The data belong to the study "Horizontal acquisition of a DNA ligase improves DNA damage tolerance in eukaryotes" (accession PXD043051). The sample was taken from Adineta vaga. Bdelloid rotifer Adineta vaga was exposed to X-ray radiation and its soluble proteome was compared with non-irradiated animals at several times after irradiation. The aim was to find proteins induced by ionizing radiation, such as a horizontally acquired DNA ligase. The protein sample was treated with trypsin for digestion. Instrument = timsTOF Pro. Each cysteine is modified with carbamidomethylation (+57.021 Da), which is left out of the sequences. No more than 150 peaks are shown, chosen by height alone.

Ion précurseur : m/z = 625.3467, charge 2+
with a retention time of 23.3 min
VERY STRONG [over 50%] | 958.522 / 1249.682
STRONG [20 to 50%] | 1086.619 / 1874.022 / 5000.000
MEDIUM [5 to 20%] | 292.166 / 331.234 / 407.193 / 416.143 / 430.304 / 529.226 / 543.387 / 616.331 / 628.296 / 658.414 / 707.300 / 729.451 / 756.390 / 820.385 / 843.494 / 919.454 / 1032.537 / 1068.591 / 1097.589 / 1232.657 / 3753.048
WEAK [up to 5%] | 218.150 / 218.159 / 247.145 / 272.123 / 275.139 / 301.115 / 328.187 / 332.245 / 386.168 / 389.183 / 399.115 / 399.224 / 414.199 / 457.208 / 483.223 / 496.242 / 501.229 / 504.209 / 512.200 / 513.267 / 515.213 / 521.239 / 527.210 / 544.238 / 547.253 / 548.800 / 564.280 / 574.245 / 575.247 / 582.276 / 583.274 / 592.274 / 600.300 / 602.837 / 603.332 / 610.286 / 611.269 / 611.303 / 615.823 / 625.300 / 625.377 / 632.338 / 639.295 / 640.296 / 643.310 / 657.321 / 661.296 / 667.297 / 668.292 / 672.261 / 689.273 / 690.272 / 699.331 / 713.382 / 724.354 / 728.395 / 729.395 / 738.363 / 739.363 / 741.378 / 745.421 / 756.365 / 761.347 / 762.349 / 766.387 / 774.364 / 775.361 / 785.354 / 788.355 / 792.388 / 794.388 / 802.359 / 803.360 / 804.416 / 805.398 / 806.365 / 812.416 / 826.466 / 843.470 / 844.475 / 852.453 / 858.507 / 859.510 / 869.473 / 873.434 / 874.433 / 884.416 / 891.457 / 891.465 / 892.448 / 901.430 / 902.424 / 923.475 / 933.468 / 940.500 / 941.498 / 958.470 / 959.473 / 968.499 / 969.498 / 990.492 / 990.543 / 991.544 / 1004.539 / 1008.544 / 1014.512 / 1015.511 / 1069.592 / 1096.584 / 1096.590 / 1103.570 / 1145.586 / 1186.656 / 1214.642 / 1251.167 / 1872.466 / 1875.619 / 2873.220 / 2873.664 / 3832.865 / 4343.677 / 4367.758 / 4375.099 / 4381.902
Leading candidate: YKDNADIVIAK [99%]
Mods: none
Elemental formula: C56H92N14O18
Explained intensity: 55%
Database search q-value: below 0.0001
Neutral mass: 1248.679 Da
Order not fixed by the main ion series: none
Interpreted peaks: 1249.682 precursor, 958.522 y9, 1086.619 y10, 919.454 b8, 820.385 b7, 843.494 y8, 707.300 b6, 729.451 y7, 1032.537 b9, 658.414 y6, 331.234 y3, 430.304 y4, 543.387 y5, 416.143 DNAD internal, 407.193 b3, 292.166 b2, 1103.570 b10, 592.274 b5, 891.457 a8, 218.150 y2, 792.388 a7, 275.139 b2-17, 399.224 ADIV internal, 521.239 b4, 414.199 NADI internal, 1004.539 a9, 301.115 DNA internal, 328.187 DIV internal, 504.209 b4-17, 564.280 a5, 389.183 b3-18, 826.466 y8-17